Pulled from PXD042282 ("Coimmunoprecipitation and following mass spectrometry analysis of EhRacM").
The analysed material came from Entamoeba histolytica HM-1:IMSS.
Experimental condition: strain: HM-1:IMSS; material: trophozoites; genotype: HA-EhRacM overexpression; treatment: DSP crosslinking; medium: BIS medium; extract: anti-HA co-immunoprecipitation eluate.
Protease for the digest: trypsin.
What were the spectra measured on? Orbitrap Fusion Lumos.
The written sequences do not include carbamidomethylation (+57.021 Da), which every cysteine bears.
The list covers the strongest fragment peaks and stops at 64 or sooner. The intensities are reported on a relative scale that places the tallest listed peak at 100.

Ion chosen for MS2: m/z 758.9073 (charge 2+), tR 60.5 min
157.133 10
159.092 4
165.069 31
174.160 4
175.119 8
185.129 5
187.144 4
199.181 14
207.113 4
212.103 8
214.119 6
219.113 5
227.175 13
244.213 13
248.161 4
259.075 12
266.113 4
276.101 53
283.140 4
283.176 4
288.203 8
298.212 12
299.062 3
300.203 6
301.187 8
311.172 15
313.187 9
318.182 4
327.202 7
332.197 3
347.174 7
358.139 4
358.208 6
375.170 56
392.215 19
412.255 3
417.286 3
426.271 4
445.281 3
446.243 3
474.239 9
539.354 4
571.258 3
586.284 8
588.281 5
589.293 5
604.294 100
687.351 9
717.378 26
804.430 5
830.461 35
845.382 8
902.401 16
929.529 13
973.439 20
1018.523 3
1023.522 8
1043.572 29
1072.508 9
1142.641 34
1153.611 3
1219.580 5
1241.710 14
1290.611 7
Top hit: M(ox)QVVNVLLPDGSTK
Certainty: near certain
Runners-up: n/a
Formula: C65H113N17O22S
Mass error: +2.2 ppm
Taxon: Entamoeba histolytica
Measured neutral mass: 1515.800 Da
Order not fixed by the main ion series: M1-Q2, P9-D10, G11-S12, T13-K14
Fragment ions:
157.133 10 ?
159.092 4 ?
165.069 31 ?
174.160 4 ?
175.119 8 ?
185.129 5 ?
187.144 4 ?
199.181 14 LL-CO internal
207.113 4 ?
212.103 8 b2-CH4SO
214.119 6 VN internal
219.113 5 ?
227.175 13 LL internal
244.213 13 ?
248.161 4 y2
259.075 12 b2-NH3
266.113 4 ?
276.101 53 b2
283.140 4 ?
283.176 4 ?
288.203 8 ?
298.212 12 ?
299.062 3 ?
300.203 6 ?
301.187 8 ?
311.172 15 b3-CH4SO
313.187 9 VVN internal
318.182 4 ?
327.202 7 QVV internal
332.197 3 ?
347.174 7 a3
358.139 4 b3-NH3
358.208 6 ?
375.170 56 b3
392.215 19 y4
412.255 3 VVNV internal
417.286 3 ?
426.271 4 VNVL internal
445.281 3 ?
446.243 3 a4
474.239 9 b4
539.354 4 ?
571.258 3 b5-NH3
586.284 8 y6-H2O
588.281 5 b5
589.293 5 ?
604.294 100 y6
687.351 9 b6
717.378 26 y7
804.430 5 ?
830.461 35 y8
845.382 8 ?
902.401 16 ?
929.529 13 y9
973.439 20 ?
1018.523 3 ?
1023.522 8 ?
1043.572 29 y10
1072.508 9 ?
1142.641 34 y11
1153.611 3 ?
1219.580 5 ?
1241.710 14 y12
1290.611 7 ?